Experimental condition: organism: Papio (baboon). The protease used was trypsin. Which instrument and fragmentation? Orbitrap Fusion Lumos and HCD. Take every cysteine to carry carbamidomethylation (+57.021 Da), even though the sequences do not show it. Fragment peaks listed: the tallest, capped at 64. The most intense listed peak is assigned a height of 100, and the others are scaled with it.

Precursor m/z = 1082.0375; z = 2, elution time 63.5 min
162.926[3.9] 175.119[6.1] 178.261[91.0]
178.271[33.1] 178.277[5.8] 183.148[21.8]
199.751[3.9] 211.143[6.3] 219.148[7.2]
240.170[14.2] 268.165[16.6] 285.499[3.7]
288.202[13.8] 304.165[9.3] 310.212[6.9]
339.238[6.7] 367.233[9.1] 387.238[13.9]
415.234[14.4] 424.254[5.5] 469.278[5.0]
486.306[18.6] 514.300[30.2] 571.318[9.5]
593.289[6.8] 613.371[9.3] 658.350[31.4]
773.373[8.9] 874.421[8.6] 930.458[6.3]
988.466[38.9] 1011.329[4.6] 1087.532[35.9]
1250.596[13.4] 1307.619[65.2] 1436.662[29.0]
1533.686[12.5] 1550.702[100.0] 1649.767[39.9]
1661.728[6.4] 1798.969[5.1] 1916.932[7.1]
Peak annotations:
  175.119 y1
  288.202 y2
  571.318 y5
  658.350 y6
  773.373 y7
  874.421 y8
  988.466 y9
  1087.532 y10
  1250.596 y11
  1307.619 y12
  1436.662 y13
  1550.702 y14
  930.458 y17++
  1916.932 y18
  304.165 b3
  514.300 b5
  613.371 b6
  1649.767 b16
  1533.686 y14-NH3
  219.148 a2
  486.306 a5
  183.148 internal PI-CO
  211.143 internal PI
  268.165 internal GPI
  310.212 internal PIV
  367.233 internal GPIV
  415.234 internal FGPI
  424.254 internal PIVN
Match: VFGPIVNEGYVNTDSGPELR 0.99
Monoisotopic mass: 2162.0644 Da; Precursor error: -1.8 ppm; Share of listed intensity explained: 74%; From protein: Synaptogyrin (A0A2I3NI89); Cleavage: one end was not made by the enzyme; Residues the ladder does not order: V1-F2, P4-I5, P17-E18